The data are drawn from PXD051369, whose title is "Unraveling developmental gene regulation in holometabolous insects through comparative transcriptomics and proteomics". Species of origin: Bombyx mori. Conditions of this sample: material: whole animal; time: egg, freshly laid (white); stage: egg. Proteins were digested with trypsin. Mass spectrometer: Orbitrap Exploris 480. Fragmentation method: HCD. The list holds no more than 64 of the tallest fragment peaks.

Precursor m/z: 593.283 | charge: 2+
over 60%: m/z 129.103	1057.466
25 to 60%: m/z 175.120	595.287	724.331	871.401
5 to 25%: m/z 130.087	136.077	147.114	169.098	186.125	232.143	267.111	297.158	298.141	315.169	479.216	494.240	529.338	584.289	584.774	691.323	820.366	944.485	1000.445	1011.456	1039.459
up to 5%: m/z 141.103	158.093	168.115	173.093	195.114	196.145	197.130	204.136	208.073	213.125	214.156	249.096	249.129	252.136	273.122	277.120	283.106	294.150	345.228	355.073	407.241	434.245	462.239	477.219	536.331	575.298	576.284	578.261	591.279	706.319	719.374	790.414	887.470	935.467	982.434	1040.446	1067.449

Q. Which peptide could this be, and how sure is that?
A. KGEFETGFDR (99%)

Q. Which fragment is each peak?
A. 1057.466 (y9), 175.120 (y1), 871.401 (y7), 595.287 (y5), 724.331 (y6), 1000.445 (y8), 584.774 (p-NH3^2), 494.240 (y4), 315.169 (b3), 186.125 (b2), 169.098 (b2-NH3), 297.158 (b3-H2O), 298.141 (b3-NH3), 1039.459 (y9-H2O), 1011.456 (b9), 706.319 (y6-H2O), 982.434 (y8-H2O), 1040.446 (y9-NH3), 273.122 (y2-NH3), 158.093 (y1-NH3), 462.239 (b4), 434.245 (a4), 168.115 (b2-H2O), 591.279 (b5), 277.120 (internal-EF), 578.261 (y5-NH3)